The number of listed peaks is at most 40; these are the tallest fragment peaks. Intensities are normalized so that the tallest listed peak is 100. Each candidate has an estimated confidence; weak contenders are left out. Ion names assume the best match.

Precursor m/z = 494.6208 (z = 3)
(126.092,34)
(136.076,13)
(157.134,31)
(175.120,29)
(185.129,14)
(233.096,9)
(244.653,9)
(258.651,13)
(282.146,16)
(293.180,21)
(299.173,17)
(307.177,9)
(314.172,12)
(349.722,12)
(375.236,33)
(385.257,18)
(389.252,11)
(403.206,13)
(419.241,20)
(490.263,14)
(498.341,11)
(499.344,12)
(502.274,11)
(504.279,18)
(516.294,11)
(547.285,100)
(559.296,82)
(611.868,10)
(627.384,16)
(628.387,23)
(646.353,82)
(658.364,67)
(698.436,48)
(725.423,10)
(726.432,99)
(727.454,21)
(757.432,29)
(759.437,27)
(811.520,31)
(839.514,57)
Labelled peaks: 175.120 = y1 +R; 403.206 = y3 +NN; 502.274 = y4 +V; 559.296 = y5 +G; 658.364 = y6 +V; 757.432 = y7 +V; 185.129 = b2 +AL; 314.172 = b3 +E; 725.423 = b7; 157.134 = a2; 299.173 = internal GAK[+42.0106]; 126.092 = imm(K(ac)-NH3)
Ranked matches:
1. ALEIGAK[+42.0106]VVGVNNR, probability 99%
Mass error: +3.0 ppm
Protein: Multifunctional tryptophan biosynthesis protein (TRP3, P00937)
Location: 402-415
Protein's organism: Saccharomyces cerevisiae
Measured neutral mass: 1480.841 Da

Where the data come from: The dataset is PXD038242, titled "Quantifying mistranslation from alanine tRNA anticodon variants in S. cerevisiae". The sample material stems from Saccharomyces cerevisiae. Experimental condition: material: cells; medium: medium lacking leucine and uracil. The proteins underwent trypsin digestion. Note that the data were acquired on Orbitrap Eclipse with HCD fragmentation.